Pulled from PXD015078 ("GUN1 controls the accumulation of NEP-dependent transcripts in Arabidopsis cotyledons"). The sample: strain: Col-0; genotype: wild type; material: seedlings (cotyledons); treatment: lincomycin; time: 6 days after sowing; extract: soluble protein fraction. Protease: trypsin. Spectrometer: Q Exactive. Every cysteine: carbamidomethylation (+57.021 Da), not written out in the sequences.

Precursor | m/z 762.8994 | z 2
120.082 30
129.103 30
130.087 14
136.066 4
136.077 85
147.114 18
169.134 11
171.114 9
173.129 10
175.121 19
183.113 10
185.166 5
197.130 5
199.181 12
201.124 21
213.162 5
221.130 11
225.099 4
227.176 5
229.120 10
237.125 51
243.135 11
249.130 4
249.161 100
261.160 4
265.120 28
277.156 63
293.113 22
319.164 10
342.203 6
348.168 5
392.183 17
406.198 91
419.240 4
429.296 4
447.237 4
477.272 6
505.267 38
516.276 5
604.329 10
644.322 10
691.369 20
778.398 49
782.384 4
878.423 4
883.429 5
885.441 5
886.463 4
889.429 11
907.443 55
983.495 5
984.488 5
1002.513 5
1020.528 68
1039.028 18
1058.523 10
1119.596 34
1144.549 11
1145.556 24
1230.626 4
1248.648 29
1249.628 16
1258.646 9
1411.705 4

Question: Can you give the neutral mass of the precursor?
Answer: Taking the proton mass 1.00728 off the m/z and then multiplying by 2 gives 1523.784 Da.

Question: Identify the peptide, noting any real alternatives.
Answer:
1. LYEVLESSVVSGDK, 99%

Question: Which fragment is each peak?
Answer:
249.16  a2
406.20  b3
136.08  immonium Y
1020.53  b9
277.16  b2
907.44  y9
778.40  y8
505.27  b4
1119.60  b10
129.10  y1-H2O
1248.65  y12
265.12  internal YE-CO
293.11  internal YE
201.12  internal EV-CO
691.37  y7
147.11  y1
392.18  internal YEV
130.09  y1-NH3
889.43  y9-H2O
243.14  internal LE
319.16  y3
604.33  y6
229.12  internal EV
342.20  internal EVL
477.27  a4
213.16  internal VL
185.17  internal VL-CO
1002.51  b9-H2O
1411.71  y13
1230.63  y12-H2O

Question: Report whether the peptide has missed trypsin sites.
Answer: It has none.

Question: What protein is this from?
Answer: F28C11.8 (Q9LQD2), residues 66 to 79 (not unique: other genes encoding it, 3).

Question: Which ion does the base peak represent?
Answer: Assignment for m/z 249.161: a2, i.e. the first 2 residues (LY), charge 1+, minus CO.